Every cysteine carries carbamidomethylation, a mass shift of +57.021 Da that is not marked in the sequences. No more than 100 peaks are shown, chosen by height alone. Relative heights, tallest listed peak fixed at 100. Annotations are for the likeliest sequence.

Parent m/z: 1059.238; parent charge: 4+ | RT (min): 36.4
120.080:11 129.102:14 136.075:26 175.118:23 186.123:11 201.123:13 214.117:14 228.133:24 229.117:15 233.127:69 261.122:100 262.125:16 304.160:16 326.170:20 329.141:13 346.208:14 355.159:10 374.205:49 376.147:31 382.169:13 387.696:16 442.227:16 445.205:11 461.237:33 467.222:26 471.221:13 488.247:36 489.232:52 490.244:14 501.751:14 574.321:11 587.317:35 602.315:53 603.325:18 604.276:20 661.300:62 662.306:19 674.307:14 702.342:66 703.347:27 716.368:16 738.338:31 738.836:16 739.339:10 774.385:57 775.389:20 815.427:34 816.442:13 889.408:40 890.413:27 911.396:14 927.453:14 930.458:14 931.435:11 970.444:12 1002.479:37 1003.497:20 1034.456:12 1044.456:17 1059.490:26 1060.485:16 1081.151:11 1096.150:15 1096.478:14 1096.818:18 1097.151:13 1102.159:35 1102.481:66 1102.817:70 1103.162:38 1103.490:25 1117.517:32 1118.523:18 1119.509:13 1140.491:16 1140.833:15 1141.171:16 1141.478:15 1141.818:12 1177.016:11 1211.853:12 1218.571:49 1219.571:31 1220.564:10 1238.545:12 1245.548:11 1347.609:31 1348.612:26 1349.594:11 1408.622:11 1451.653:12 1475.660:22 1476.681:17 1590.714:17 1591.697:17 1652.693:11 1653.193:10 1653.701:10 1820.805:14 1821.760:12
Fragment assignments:
120.08 immonium F
136.08 immonium Y
175.12 y1
186.12 internal NV-CO
201.12 a2
214.12 internal NV
228.13 internal IN
229.12 b2
233.13 internal PY-CO
261.12 internal PY
262.13 internal PY iso1
304.16 y2
326.17 b3
329.14 internal NVD
346.21 internal VFV
374.21 internal PYI
376.15 internal DPY
387.70 y6 2+
442.23 internal INVD
445.21 y7 2+
461.24 a4
467.22 y3
471.22 b4-H2O
488.25 internal PYIN
489.23 b4
501.75 y8 2+
574.32 a5
587.32 internal PYINV
602.32 b5
604.28 y4
661.30 y5
662.31 y5 iso1
674.31 y11 2+
702.34 internal PYINVD
703.35 internal PYINVD iso1
716.37 b6
738.34 y13 2+
738.84 y13 2+ iso1
739.34 y13 2+ iso2
774.39 y6
775.39 y6 iso1
815.43 b7
889.41 y7
890.41 y7 iso1
930.46 b8
970.44 b18 2+
1002.48 y8
1102.16 y30 3+
1117.52 y9
1118.52 y9 iso1
1140.49 y31 3+
1140.83 y31 3+ iso1
1141.17 y31 3+ iso2
1218.57 y10
1219.57 y10 iso1
1220.56 y10 iso2
1347.61 y11
1348.61 y11 iso1
1408.62 b26 2+
1451.65 y26 2+
1475.66 y13
1590.71 y14
1820.81 y16
Proposed peptides:
1) LDPYINVDPGTM[+15.9949]SPTQHGEVFVTEDGAETDLDLGHYER	98%
Modified residues: oxidation on M12; Calculated monoisotopic mass: 4232.9121 Da; Matched intensity: 72%; Bond coverage: 24 of 37; Protein: CTP synthase (pyrG, Q9KPC4); Organism: Vibrio cholerae; Measured neutral mass: 4232.923 Da; Order taken from the database: L1-D2, P9-M12, S13-G18, E19-V22, T23-E24

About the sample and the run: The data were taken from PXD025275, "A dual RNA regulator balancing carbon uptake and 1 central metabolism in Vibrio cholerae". The sample was taken from Vibrio cholerae O1 biovar El Tor str. N16961. Sample conditions: material: cell lysate immunoprecipitate; genotype: wild type with empty vector control; treatment: anti-FLAG pull-down; medium: LB; time: mid-log phase. The proteins underwent trypsin digestion. Precursors were fragmented using HCD; instrument: Q Exactive Plus.